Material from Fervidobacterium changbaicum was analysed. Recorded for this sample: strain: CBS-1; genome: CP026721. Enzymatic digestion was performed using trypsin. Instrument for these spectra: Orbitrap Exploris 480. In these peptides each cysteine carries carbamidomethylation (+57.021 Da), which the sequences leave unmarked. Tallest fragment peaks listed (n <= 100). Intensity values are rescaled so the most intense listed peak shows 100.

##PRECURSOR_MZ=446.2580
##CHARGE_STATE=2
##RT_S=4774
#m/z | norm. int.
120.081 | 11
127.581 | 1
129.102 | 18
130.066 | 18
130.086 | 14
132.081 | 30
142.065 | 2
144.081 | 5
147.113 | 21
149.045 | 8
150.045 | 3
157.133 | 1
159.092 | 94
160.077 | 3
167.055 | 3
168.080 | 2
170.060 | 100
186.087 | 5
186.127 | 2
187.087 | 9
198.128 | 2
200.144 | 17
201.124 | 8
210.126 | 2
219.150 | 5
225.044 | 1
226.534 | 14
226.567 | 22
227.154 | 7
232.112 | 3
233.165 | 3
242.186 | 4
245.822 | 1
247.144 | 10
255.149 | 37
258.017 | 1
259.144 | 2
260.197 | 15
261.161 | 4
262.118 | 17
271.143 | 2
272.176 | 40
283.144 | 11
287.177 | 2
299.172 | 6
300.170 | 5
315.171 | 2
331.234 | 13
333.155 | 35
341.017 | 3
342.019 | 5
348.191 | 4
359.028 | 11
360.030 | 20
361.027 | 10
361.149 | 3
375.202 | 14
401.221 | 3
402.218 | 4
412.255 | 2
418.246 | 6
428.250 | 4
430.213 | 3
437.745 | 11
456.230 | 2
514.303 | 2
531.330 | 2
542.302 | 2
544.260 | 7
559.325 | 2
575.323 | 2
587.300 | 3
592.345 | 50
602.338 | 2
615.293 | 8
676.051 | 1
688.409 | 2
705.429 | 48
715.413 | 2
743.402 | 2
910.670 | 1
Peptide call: WLFNALK
ID confidence: 99%
Formula: C45H66N10O9
Calculated mass: 890.5014 Da
Precursor mass error: +0.0 ppm
Intensity explained: 48%
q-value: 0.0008
Species: Fervidobacterium changbaicum
Peak labels: immonium F (120.081); y1-H2O (129.102); y1-NH3 (130.086); y1 (147.113); immonium W (159.092); y2-H2O (242.186); y2 (260.197); a2 (272.176); internal NAL (299.172); b2 (300.170); y3 (331.234); internal FNA (333.155); internal LFN (375.202); y4-NH3 (428.250); precursor-NH3++ (437.745); b4-NH3 (544.260); y5-NH3 (575.323); y5 (592.345); b5-NH3 (615.293); y6-NH3 (688.409); y6 (705.429)